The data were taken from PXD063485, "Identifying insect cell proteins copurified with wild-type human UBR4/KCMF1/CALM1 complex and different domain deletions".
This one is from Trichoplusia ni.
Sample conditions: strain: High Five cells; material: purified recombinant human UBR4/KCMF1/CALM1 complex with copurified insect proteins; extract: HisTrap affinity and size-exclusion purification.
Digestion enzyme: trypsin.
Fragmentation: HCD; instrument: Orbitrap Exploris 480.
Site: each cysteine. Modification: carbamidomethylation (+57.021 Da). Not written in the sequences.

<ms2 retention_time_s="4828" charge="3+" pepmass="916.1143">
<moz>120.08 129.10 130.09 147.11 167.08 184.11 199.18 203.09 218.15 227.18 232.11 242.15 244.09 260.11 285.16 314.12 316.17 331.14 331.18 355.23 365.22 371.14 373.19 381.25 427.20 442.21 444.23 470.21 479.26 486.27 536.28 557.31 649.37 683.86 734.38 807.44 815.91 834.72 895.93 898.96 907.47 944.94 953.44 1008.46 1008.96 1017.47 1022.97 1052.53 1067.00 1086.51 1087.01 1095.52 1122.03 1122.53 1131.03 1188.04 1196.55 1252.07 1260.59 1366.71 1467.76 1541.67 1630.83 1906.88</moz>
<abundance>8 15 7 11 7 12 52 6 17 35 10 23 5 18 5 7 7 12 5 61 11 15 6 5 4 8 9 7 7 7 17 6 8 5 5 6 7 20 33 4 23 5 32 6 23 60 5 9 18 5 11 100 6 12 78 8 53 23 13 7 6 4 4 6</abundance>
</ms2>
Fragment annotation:
147.11,y1
218.15,y2
365.22,y3
479.26,y4
536.28,y5
649.37,y6
807.44,y8
1052.53,y11
1366.71,y14
683.86,y14++
1467.76,y15
734.38,y15++
1630.83,y16
815.91,y16++
895.93,y17++
953.44,y18++
1017.47,y19++
1067.00,y20++
1095.52,y21++
1131.03,y22++
1196.55,y23++
1260.59,y24++
227.18,b2
355.23,b3
486.27,b4
557.31,b5
129.10,y1-H2O
130.09,y1-NH3
1008.46,y19-H2O++
1008.96,y19-NH3++
1086.51,y21-H2O++
1087.01,y21-NH3++
1122.03,y22-H2O++
1122.53,y22-NH3++
1188.04,y23-NH3++
1252.07,y24-NH3++
199.18,a2
203.09,internal-MA
232.11,internal-QM-CO
242.15,internal-LQ
244.09,internal-QD
260.11,internal-QM
285.16,internal-GVQ
331.14,internal-QMA
373.19,internal-LQM
444.23,internal-LQMA
120.08,imm. F
Ranked matches:
1) LLQMAGVQDCYTSARGSTGTLGNFAK	99%
Elemental formula: C116H188N34O39S2
Calculated mass: 2745.3214 Da
Precursor error: -0.1 ppm
Matched intensity: 86%
Cleavages seen: 19 of 25
From protein: Small ribosomal subunit protein uS5 (LOC113507345, A0A7E5WYR8)
Protein's organism: Trichoplusia ni
Neutral mass: 2745.321 Da
Order not shown by the fragments: S13-R15, G16-T18, G19-T20